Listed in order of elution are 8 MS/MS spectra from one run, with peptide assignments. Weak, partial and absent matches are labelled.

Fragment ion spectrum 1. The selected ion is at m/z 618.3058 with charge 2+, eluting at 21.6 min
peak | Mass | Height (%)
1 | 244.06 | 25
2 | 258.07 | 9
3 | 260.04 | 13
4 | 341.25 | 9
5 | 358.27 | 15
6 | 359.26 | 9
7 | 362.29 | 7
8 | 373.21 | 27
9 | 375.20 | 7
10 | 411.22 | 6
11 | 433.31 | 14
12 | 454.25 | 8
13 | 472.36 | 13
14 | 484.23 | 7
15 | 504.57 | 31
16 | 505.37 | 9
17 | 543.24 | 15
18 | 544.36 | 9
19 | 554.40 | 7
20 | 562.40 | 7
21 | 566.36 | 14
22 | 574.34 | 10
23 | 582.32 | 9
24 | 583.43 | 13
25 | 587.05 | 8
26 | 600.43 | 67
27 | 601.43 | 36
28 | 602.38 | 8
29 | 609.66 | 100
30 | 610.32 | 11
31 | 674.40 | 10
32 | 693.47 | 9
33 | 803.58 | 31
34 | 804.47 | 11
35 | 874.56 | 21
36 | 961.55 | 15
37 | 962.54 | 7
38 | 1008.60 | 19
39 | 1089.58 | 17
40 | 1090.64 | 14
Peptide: no confident match

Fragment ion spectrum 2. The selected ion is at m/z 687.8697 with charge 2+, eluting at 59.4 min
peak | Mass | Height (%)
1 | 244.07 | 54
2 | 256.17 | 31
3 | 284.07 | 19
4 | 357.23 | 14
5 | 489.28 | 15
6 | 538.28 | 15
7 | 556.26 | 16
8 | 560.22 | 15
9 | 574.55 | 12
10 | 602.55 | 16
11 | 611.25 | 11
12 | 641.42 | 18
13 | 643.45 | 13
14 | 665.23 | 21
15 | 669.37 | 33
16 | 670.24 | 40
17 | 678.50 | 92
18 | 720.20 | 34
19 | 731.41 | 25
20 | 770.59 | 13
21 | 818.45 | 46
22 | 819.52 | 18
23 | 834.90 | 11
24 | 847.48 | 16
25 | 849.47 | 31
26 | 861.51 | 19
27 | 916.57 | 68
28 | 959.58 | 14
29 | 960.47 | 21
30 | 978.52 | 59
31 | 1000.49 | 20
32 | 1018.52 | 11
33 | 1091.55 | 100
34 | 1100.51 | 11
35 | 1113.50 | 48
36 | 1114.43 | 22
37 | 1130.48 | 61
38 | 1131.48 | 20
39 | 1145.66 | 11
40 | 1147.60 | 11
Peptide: IIESISGNASLNR via the M+1 peak
Confidence: 90%
Order not shown by the fragments: S4-I5, G7-N8, S10-R13
Ion assignments:
489.28	y4
538.28	b5-H2O
556.26	b5
560.22	y5
574.55	y11++
643.45	b6
678.50	parent-H2O++
731.41	y7
818.45	y8
819.52	y8 isotope
1000.49	y10-H2O
1018.52	y10
1147.60	y11

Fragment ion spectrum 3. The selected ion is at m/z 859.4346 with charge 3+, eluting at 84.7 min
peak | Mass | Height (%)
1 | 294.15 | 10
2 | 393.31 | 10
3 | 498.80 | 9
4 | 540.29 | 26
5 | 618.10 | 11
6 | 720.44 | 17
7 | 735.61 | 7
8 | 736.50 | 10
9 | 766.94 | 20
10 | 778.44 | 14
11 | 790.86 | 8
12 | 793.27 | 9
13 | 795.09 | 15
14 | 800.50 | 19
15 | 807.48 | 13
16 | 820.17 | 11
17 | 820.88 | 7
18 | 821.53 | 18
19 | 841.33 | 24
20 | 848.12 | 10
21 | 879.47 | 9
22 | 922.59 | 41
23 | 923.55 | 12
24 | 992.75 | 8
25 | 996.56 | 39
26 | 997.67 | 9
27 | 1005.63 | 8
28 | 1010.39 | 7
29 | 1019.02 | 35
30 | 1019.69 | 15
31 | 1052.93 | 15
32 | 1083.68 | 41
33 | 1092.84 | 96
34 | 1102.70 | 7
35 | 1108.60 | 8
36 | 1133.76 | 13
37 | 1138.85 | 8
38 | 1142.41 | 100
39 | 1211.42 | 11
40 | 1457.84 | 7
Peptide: [Carbamidomethyl]-VHVFPVQEDGSLQSPVSEAAHTGK
Confidence: 30%
Runners-up: VH[Carbamidomethyl]VFPVQEDGSLQSPVSEAAHTGK (10%)
The fragments leave the site open.
Ion assignments (first sequence):
294.15	b2
393.31	b3
498.80	y10++
540.29	b4
736.50	b6
790.86	b14++
800.50	y8
807.48	y23+++
848.12	y17-H2O++
996.56	y10
997.67	y10 isotope
1019.02	y20++
1083.68	y11
1092.84	y21++
1108.60	b9
1142.41	y22++

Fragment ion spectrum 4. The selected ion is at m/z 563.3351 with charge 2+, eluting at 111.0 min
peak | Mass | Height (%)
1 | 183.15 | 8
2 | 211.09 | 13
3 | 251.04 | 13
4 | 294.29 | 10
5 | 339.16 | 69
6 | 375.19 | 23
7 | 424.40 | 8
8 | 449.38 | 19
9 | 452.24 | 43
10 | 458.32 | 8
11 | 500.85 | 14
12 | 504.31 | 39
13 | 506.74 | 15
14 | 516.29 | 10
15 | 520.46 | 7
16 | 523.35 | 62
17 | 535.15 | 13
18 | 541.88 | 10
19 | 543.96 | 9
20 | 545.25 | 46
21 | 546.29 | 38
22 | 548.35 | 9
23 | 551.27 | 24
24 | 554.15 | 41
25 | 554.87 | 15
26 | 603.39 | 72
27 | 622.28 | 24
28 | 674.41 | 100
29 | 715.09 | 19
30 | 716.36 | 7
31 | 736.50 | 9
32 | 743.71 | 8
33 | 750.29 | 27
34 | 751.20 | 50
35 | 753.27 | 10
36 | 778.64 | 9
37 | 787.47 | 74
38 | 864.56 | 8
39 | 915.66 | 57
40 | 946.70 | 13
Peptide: [Delta:H(2)C(2)]-LAQLAVESIR
Confidence: 85%
Error: +0.3 ppm
Order not shown by the fragments: L1-A2, S8-R10
Ion assignments:
183.15	a2
211.09	b2
339.16	b3
375.19	y3
449.38	y8-H2O++
452.24	b4
458.32	y8++
504.31	y4
523.35	b5
554.15	parent-H2O++
603.39	y5
622.28	b6
674.41	y6
787.47	y7
915.66	y8

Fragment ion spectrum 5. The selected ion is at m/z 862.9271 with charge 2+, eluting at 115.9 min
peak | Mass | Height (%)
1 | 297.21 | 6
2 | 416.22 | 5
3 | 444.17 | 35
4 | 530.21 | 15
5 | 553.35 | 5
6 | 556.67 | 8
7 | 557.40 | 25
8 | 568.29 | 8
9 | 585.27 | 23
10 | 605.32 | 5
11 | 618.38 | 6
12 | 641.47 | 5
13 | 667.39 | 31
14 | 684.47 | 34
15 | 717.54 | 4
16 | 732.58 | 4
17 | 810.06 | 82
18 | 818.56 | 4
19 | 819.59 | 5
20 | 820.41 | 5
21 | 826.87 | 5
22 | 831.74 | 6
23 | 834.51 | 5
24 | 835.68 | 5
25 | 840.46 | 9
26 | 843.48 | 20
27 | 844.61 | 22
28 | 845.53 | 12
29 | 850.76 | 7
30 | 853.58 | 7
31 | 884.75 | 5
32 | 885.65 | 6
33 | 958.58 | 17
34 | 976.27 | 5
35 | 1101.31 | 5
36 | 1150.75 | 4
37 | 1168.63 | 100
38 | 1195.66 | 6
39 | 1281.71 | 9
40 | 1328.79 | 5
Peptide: [Delta:H(2)C(2)]-AGAAFLPIDPDTPEER
Confidence: 40%
Ion assignments:
297.21	b4
444.17	b5
530.21	y4
557.40	b6
585.27	y10++
641.47	y11++
843.48	y7
958.58	y8
1150.75	y10-H2O
1168.63	y10
1195.66	b12
1281.71	y11

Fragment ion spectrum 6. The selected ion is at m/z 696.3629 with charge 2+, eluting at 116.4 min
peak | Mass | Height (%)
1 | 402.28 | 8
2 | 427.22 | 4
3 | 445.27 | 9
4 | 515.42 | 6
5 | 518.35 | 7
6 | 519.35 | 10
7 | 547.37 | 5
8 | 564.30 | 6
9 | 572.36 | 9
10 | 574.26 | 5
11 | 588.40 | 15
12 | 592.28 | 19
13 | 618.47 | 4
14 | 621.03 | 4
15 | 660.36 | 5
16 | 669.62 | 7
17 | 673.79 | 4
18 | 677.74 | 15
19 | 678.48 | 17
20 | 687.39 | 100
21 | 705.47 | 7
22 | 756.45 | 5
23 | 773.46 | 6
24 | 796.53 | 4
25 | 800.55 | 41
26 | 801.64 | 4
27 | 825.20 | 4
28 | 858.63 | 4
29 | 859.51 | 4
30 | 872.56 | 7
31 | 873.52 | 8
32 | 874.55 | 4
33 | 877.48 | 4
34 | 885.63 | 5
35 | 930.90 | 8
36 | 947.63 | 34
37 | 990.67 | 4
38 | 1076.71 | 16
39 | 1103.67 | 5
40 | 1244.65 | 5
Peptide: TDVEFLN[Deamidated]GLLNR
Confidence: 99%
Error: +1.4 ppm
Order not shown by the fragments: T1-D2, N11-R12
Ion assignments:
402.28	y3
427.22	b4-H2O
445.27	b4
515.42	y4
564.30	a5
572.36	y5
574.26	b5-H2O
588.40	y10++
592.28	b5
705.47	b6
800.55	y7
801.64	y7 isotope
859.51	b8-H2O
877.48	b8
947.63	y8
990.67	b9
1076.71	y9
1103.67	b10

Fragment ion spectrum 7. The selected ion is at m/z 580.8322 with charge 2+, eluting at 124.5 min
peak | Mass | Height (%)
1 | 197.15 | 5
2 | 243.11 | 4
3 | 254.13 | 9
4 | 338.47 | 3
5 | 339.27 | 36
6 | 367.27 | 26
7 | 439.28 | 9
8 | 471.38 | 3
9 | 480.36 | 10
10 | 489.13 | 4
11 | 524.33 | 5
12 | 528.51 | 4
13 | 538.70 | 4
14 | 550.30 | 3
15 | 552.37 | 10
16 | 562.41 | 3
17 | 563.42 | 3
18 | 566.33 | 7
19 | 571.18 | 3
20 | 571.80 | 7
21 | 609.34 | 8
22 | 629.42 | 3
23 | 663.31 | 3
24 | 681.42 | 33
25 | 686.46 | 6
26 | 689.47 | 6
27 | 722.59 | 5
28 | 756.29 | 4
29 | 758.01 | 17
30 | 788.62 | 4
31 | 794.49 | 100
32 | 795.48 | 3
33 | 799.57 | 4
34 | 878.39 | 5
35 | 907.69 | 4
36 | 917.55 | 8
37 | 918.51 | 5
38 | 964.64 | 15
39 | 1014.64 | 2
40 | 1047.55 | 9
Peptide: no reliable match

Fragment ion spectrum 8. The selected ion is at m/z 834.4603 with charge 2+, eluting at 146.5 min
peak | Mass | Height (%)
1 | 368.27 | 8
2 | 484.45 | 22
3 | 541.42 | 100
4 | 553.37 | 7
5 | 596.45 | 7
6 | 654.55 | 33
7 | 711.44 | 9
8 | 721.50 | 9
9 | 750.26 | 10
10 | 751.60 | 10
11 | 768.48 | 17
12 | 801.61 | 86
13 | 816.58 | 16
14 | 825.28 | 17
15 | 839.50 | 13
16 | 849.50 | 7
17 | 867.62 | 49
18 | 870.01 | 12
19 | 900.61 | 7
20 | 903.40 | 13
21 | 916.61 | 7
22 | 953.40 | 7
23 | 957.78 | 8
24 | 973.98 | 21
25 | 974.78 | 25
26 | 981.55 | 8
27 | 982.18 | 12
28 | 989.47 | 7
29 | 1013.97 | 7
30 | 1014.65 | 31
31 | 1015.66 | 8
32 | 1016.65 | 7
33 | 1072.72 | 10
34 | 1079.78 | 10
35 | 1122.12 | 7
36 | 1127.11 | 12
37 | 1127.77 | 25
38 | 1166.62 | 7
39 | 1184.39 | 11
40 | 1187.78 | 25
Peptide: [Delta:H(2)C(2)]-IGNGLDDGVFLGPVIR
Confidence: 85%
Error: +1.1 ppm
Order not shown by the fragments: I1-G4, P13-R16
Ion assignments:
368.27	b4
484.45	y4
541.42	y5
596.45	b6
654.55	y6
711.44	b7
768.48	b8
801.61	y7
839.50	a9
849.50	b9-H2O
867.62	b9
900.61	y8
957.78	y9
1014.65	b10
1015.66	b10 isotope
1072.72	y10
1127.77	b11
1166.62	b12-H2O
1187.78	y11

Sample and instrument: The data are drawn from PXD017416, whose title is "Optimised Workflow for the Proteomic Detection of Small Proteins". Sample species: Bacillus subtilis subsp. subtilis str. 168. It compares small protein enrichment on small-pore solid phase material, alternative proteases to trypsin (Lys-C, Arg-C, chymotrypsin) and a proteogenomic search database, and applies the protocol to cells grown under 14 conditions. enzyme=trypsin. The peptide ions were fragmented by CID. Fragment masses are of low resolution, good to about 0.5 m/z.